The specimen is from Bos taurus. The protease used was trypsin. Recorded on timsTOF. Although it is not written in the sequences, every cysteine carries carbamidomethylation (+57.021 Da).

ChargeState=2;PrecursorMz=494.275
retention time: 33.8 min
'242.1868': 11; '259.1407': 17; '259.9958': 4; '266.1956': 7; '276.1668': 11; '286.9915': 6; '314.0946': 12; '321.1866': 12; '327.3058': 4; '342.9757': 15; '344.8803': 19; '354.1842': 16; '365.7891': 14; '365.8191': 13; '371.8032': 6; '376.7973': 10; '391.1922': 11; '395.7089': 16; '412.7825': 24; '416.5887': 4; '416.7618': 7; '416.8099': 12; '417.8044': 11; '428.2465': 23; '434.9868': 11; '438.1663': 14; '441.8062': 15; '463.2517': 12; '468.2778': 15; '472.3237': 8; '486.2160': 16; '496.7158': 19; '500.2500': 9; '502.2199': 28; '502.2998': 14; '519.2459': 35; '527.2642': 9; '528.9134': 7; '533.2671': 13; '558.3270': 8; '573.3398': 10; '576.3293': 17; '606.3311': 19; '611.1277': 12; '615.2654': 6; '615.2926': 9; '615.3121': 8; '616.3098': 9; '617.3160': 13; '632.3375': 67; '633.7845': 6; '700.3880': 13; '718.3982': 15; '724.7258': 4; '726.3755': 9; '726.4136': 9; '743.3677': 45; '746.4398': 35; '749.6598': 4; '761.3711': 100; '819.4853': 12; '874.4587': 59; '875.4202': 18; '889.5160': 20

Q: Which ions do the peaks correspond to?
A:
276.1668 → y2+ +TR
391.1922 → y3+ +D
519.2459 → y4+ +Q
632.3375 → y5+ +L
761.3711 → y6+ +E
874.4587 → y7+ +L
259.1407 → y2-NH3+
502.2199 → y4-NH3+
615.3121 → y5-NH3+
743.3677 → y6-H2O+
486.2160 → int(ELQD)

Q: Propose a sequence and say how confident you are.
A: LLELQDTR
Assignment confidence: secure, 99%